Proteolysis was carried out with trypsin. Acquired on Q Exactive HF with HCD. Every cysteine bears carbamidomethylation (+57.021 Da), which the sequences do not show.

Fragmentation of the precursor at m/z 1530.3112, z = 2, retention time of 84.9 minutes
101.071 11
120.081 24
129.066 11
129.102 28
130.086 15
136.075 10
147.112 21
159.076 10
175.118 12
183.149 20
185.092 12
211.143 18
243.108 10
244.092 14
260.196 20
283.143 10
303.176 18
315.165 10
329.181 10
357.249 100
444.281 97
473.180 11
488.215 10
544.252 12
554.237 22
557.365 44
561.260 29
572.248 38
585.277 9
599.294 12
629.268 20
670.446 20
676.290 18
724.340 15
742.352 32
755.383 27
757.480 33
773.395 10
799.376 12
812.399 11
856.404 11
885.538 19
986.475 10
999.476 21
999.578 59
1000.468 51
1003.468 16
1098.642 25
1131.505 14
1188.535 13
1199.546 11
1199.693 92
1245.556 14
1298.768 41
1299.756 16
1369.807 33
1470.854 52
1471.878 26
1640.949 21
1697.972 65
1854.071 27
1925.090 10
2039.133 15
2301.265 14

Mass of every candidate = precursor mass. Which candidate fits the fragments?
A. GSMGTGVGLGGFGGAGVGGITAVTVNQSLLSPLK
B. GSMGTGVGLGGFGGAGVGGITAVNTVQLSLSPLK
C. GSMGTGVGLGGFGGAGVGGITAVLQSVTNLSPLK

GSMGTGVGLGGFGGAGVGGITAVTVNQSLLSPLK, candidate A. Matches (b and y ions) = 19 for A, 16 for B and 14 for C.

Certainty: secure
Matched peaks:
Q immonium	101.07
F immonium	120.08
int(GA)	129.07
y(1)-H2O	129.10
y(1)-NH3	130.09
y(1)	147.11
int(GT)	159.08
int(PL-CO)	183.15
int(SP)	185.09
int(PL)	211.14
int(NQ)	243.11
y(2)	260.20
int(TVN)	315.17
int(QSL)	329.18
y(3)	357.25
y(4)	444.28
b(6)-H2O	473.18
y(5)	557.37
b(7)-H2O	572.25
b(8)-H2O	629.27
y(6)	670.45
b(9)-H2O	742.35
y(7)	757.48
b(10)-H2O	799.38
b(11)-H2O	856.40
y(8)	885.54
y(9)	999.58
b(12)-H2O	1003.47
y(10)	1098.64
b(15)-H2O	1188.54
y(11)	1199.69
b(16)-H2O	1245.56
y(12)	1298.77
y(13)	1369.81
y(14)	1470.85
y(16)	1640.95
y(17)	1697.97
y(19)	1854.07
y(20)	1925.09
y(22)	2039.13